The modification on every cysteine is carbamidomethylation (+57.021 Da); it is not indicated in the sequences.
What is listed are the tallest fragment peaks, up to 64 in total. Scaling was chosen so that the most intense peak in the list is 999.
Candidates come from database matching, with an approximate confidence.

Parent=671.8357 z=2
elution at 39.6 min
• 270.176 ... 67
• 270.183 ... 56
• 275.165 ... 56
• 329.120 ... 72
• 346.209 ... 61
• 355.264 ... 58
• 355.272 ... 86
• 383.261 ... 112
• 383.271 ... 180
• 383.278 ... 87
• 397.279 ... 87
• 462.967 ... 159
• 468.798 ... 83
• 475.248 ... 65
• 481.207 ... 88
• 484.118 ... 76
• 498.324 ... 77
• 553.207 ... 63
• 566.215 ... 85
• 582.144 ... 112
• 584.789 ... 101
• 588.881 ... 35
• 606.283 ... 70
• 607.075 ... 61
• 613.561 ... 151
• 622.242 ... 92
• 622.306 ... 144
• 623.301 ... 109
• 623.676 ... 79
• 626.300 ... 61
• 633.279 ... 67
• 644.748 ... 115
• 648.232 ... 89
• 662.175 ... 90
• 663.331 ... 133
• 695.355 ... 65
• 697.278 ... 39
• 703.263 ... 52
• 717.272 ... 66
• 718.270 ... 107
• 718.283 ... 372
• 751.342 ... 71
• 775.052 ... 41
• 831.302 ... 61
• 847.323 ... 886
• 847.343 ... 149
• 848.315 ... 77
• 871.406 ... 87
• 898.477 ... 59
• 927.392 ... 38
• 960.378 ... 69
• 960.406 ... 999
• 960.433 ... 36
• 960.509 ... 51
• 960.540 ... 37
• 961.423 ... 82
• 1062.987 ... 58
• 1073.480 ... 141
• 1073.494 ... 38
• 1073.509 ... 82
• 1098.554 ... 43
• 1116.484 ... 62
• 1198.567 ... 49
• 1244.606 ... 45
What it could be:
1. VGLLLEY[Phospho]EAQK 99%
Modified residues: phosphorylation on Y7; Monoisotopic mass: 1341.6581 Da; Intensity explained: 44%; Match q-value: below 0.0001; Protein: SPRY domain-containing protein 4 (SPRYD4, Q8WW59); Location: 151-161; Precursor neutral mass: 1341.657 Da
Matched peaks: 270.183 [b3]; 346.209 [y3]; 355.272 [a4]; 383.261 [b4]; 397.279 [int. GLLL]; 475.248 [y4]; 584.789 [y9-H2O++]; 622.306 [y10++]; 663.331 [precursor-NH3++]; 718.283 [y5]; 847.323 [y6]; 960.406 [y7]; 1073.494 [y8]

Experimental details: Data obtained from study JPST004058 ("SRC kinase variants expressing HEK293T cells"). Taxonomy: Homo sapiens. Conditions of this sample: strain: HEK293T; material: cell lysate; extract: TiO2 phosphopeptide enrichment. Peptides were generated by digestion with trypsin.